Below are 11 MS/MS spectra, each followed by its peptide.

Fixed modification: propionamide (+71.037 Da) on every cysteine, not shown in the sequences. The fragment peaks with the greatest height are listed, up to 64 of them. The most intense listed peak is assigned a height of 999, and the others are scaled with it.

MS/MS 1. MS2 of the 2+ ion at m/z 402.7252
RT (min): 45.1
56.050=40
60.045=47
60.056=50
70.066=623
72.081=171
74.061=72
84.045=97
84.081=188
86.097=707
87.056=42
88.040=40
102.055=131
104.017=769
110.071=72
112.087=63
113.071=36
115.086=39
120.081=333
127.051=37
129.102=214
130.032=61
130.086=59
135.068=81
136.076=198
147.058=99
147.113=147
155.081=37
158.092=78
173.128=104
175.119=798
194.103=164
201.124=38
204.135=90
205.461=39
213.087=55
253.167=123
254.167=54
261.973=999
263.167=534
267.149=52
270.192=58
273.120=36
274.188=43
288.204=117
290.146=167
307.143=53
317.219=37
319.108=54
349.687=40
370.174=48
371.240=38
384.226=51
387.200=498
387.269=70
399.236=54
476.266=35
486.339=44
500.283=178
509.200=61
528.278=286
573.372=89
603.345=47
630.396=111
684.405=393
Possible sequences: {"CGSVLVR": "99%"}
Organism: Homo sapiens | Stretches of unproven order: none
Assigned peaks: 175.119 y1; 274.188 y2; 387.269 y3; 486.339 y4; 573.372 y5; 630.396 y6; 319.108 b3; 158.092 y1-NH3; 147.058 a1; 60.045 imm S; 72.081 imm V; 86.097 imm L/I; 112.087 imm R-NH3

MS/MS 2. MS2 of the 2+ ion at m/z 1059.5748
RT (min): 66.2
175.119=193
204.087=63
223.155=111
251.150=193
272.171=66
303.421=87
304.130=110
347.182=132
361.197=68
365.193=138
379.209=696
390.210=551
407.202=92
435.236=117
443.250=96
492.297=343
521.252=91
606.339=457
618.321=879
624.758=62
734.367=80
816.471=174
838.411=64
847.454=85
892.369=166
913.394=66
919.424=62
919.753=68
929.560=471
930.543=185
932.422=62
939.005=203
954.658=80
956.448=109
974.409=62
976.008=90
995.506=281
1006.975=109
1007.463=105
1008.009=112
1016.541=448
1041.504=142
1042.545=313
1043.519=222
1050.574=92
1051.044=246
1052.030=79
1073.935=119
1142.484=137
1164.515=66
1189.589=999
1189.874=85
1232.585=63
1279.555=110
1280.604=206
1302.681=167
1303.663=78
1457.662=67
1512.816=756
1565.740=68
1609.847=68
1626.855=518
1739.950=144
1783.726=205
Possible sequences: {"LQHINPLLPACLNKEESK": "90%"}
Organism: Homo sapiens | Stretches of unproven order: L1-Q2, P6-L7, P9-C11, N13-K18
Assigned peaks: 734.367 y6; 847.454 y7; 1189.589 y10; 1302.681 y11; 1512.816 y13; 1626.855 y14; 1739.950 y15; 939.005 y16^2+; 379.209 b3; 492.297 b4; 606.339 b5; 816.471 b7; 929.560 b8; 1609.847 y14-NH3; 361.197 b3-H2O; 1050.574 parent-H2O^2+; 223.155 HI-CO internal; 251.150 HI internal; 365.193 HIN internal

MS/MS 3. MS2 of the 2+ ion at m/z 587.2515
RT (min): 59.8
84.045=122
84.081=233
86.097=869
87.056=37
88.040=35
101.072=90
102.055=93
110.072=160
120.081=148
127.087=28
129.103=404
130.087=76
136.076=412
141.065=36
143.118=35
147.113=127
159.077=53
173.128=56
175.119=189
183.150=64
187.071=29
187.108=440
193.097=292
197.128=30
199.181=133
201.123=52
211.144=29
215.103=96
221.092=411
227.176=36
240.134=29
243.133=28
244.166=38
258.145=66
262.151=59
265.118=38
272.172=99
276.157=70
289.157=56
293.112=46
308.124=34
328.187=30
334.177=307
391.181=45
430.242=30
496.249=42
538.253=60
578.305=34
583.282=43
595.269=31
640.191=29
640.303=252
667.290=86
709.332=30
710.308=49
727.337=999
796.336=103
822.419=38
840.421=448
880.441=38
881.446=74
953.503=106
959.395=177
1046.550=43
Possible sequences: {"DVYEEFDEK": "99%"}
Organism: Homo sapiens | Stretches of unproven order: D1-V2
Assigned peaks: 147.113 y1; 276.157 y2; 391.181 y3; 538.253 y4; 667.290 y5; 796.336 y6; 959.395 y7; 215.103 b2; 129.103 y1-H2O; 130.087 y1-NH3; 258.145 y2-H2O; 88.040 a1; 187.108 a2; 84.045 imm E-H2O; 84.081 imm K-NH3; 102.055 imm E; 120.081 imm F; 136.076 imm Y

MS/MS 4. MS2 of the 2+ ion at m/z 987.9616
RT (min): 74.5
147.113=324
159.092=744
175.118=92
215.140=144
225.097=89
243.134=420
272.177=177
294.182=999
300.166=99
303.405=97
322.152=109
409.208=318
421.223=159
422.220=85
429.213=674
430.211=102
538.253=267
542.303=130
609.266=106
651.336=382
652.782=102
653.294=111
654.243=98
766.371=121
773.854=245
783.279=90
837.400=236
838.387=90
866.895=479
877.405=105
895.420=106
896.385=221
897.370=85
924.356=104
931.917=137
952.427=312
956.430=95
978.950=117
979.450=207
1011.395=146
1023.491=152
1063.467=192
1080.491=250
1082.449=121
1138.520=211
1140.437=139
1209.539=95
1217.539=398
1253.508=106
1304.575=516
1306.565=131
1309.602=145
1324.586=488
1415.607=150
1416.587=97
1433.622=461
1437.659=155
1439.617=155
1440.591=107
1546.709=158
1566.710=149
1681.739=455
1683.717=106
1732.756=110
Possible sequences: {"IEWLESHQDADIEDFK": "99%"}
Organism: Homo sapiens | Stretches of unproven order: I1-E2
Assigned peaks: 147.113 y1; 294.182 y2; 409.208 y3; 538.253 y4; 651.336 y5; 766.371 y6; 837.400 y7; 952.427 y8; 1080.491 y9; 1217.539 y10; 1304.575 y11; 1433.622 y12; 1546.709 y13; 773.854 y13^2+; 866.895 y14^2+; 243.134 b2; 429.213 b3; 542.303 b4; 1023.491 b8; 1138.520 b9; 1324.586 b11; 1437.659 b12; 1566.710 b13; 1681.739 b14; 1063.467 y9-NH3; 1415.607 y12-H2O; 1416.587 y12-NH3; 1306.565 b11-H2O; 215.140 a2; 978.950 parent-H2O^2+; 979.450 parent-NH3^2+; 225.097 SH internal; 159.092 imm W

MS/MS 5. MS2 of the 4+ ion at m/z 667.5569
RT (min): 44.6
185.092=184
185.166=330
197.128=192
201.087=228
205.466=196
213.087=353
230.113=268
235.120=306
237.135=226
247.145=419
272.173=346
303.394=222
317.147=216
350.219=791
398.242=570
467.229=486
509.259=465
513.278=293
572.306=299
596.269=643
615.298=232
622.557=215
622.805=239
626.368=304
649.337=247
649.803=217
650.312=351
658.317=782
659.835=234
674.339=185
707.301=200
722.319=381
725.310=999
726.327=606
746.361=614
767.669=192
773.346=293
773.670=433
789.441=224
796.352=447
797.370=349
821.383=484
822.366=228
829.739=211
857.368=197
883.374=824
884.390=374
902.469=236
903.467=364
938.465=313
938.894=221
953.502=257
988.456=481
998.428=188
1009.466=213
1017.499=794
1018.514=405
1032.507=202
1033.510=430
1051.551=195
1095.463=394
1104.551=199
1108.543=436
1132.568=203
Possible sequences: {"LVHPTDKYSNKDCPDSAEEYER": "90%"}
Organism: Homo sapiens | Stretches of unproven order: L1-H3, P4-T5, D6-K7, S9-C13, P14-D15, Y20-R22
Assigned peaks: 467.229 y3; 596.269 y4; 725.310 y5; 796.352 y6; 883.374 y7; 1095.463 y9; 857.368 y14^2+; 938.894 y15^2+; 707.301 y17^3+; 773.346 y19^3+; 350.219 b3; 884.390 b15-NH3^2+; 185.166 a2

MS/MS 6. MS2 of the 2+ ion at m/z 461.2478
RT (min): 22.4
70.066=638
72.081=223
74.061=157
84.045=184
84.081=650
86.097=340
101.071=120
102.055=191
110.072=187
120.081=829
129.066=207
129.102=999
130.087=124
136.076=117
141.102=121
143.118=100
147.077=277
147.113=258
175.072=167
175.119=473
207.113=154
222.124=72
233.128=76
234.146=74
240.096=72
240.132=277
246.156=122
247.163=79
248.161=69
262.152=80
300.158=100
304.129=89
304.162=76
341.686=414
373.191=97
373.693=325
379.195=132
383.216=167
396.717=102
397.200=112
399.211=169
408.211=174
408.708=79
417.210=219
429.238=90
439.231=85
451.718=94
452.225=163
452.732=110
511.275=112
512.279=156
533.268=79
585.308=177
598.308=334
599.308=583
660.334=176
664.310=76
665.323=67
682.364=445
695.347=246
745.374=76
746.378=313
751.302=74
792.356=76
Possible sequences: {"[Gln->pyro-Glu]-QKPSVHSR": "99%"}
Organism: Homo sapiens | Stretches of unproven order: Q1-K2, S4-V5
Assigned peaks: 175.119 y1; 262.152 y2; 399.211 y3; 585.308 y5; 682.364 y6; 341.686 y6^2+; 240.132 b2; 222.124 b2-H2O; 84.045 a1; 452.732 parent-NH3^2+; 70.066 imm P; 72.081 imm V; 84.081 imm K-NH3; 101.071 imm Q; 110.072 imm H

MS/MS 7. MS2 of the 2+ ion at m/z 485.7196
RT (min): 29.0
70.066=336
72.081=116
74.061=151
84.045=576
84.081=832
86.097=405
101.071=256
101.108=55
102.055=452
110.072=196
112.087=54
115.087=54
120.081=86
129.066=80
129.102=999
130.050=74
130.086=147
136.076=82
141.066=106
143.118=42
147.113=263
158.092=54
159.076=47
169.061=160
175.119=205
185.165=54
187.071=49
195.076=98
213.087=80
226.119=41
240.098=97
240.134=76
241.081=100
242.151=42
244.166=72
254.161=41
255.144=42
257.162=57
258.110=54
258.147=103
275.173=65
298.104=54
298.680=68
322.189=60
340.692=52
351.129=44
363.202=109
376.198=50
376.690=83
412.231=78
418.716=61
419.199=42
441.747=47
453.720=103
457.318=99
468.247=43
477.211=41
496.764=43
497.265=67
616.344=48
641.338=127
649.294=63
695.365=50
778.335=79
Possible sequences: {"KEM[Oxidation]DEFR": "90%"}
Organism: Homo sapiens | Stretches of unproven order: K1-E2, M3-E5
Assigned peaks: 175.119 y1; 322.189 y2; 258.147 b2; 158.092 y1-NH3; 649.294 y5-CH4SO; 778.335 y6-CH4SO; 240.134 b2-H2O; 101.108 a1; 453.720 parent-CH4SO^2+; 477.211 parent-NH3^2+; 84.045 imm E-H2O; 84.081 imm K-NH3; 102.055 imm E; 112.087 imm R-NH3; 120.081 imm F

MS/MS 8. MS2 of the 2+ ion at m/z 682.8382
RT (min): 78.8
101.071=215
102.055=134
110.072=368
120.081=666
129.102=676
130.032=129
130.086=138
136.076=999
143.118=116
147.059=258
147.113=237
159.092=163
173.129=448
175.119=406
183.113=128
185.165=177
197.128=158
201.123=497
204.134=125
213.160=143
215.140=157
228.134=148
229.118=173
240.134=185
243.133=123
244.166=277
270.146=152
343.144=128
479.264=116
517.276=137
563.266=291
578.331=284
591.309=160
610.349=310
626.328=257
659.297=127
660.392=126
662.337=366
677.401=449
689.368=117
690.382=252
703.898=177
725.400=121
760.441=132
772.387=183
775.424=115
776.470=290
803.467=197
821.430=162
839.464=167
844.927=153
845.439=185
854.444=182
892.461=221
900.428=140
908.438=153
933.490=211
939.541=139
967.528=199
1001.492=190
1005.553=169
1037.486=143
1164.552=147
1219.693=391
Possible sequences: {"SLYTQLCFYR": "99%"}
Organism: Homo sapiens | Stretches of unproven order: S1-L2, T4-Q5, C7-Y9
Assigned peaks: 175.119 y1; 659.297 y4; 772.387 y5; 1001.492 y7; 1164.552 y8; 201.123 b2; 183.113 b2-H2O; 173.129 a2; 563.266 QLCF internal; 101.071 imm Q; 120.081 imm F; 136.076 imm Y

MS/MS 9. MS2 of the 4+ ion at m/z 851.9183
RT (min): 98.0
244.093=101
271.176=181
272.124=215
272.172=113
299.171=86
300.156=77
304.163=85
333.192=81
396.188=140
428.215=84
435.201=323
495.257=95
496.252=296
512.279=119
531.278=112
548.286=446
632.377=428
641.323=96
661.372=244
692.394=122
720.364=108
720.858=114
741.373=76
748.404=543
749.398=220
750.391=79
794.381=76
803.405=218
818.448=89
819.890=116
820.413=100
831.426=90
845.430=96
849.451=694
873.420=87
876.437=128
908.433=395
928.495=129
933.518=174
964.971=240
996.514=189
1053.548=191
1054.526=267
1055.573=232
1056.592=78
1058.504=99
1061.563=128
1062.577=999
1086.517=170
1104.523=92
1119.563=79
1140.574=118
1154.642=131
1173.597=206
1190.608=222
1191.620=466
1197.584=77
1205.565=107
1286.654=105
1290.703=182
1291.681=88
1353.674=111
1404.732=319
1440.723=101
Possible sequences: {"LADQCTGLQGFLVFHSFGGGTGSGFTSLLMER": "90%"}
Stretches of unproven order: L1-D3, C5-L8, Q9-G10, L12-T21, E31-R32
Assigned peaks: 304.163 y2; 435.201 y3; 548.286 y4; 661.372 y5; 748.404 y6; 849.451 y7; 996.514 y8; 1053.548 y9; 1140.574 y10; 1197.584 y11; 300.156 b3; 428.215 b4; 873.420 b8; 1058.504 b10; 1205.565 b11; 1104.523 b21^2+; 641.323 y12-NH3^2+; 299.171 GLQ internal

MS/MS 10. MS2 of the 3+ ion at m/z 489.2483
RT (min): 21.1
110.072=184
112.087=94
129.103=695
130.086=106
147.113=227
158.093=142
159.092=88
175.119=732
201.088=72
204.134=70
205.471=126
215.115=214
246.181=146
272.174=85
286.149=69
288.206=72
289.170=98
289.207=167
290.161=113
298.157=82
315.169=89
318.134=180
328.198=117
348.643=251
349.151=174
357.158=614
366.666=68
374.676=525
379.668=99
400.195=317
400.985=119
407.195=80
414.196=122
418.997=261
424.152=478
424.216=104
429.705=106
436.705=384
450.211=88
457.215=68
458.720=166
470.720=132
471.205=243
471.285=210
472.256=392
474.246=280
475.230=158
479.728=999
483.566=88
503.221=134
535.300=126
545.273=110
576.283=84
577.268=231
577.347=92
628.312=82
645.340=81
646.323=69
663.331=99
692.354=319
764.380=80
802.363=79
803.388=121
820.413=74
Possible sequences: {"KWTETQDSSQKK": "90%"}
Organism: Homo sapiens | Stretches of unproven order: K1-W2, T3-E4, S8-K11
Assigned peaks: 147.113 y1; 289.170 y5^2+; 692.354 y6; 820.413 y7; 576.283 y10^2+; 158.093 b2^2+; 545.273 b4; 646.323 b5; 129.103 y1-H2O; 130.086 y1-NH3; 803.388 y7-NH3; 298.157 b2-NH3; 628.312 b5-H2O; 483.566 parent-NH3^3+; 159.092 imm W

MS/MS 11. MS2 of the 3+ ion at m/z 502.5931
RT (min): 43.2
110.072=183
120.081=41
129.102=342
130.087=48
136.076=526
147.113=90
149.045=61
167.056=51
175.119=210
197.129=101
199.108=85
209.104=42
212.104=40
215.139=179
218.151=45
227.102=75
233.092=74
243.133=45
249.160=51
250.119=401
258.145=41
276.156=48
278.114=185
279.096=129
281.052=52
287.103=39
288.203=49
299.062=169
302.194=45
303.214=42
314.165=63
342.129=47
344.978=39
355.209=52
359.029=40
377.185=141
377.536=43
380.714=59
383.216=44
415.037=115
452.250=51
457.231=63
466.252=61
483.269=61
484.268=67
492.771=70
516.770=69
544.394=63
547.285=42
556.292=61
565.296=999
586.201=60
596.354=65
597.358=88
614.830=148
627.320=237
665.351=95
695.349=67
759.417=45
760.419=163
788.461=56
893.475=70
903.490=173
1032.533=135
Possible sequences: {"NYVPEDEDLKKR": "99%"}
Organism: Homo sapiens | Stretches of unproven order: N1-Y2, E7-D8, L9-K10
Assigned peaks: 175.119 y1; 303.214 y2; 544.394 y4; 788.461 y6; 903.490 y7; 452.250 y7^2+; 1032.533 y8; 516.770 y8^2+; 565.296 y9^2+; 614.830 y10^2+; 278.114 b2; 377.185 b3; 556.292 y9-H2O^2+; 250.119 a2; 197.129 VP internal; 199.108 PE-CO internal; 227.102 PE internal; 342.129 PED internal; 586.201 PEDED internal; 136.076 imm Y

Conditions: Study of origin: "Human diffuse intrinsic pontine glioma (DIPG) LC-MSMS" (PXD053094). Sample origin: Homo sapiens. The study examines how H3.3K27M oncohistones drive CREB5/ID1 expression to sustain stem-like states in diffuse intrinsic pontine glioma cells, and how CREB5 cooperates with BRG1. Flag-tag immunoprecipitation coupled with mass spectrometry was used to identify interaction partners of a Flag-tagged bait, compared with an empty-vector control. Whole-cell lysates of DIPG cells immunoprecipitated with anti-Flag affinity gel, eluates run on SDS-PAGE, Coomassie-stained bands excised, in-gel digested and analysed by LC-MS/MS on a Q Exactive HF; database search against human UniProt at 1% FDR. Conditions of this sample: material: anti-Flag immunoprecipitate from whole-cell lysate; extract: Flag affinity pull-down, SDS-PAGE gel bands. Digestion protease: trypsin. Instrument: Q Exactive HF (fragmentation by HCD).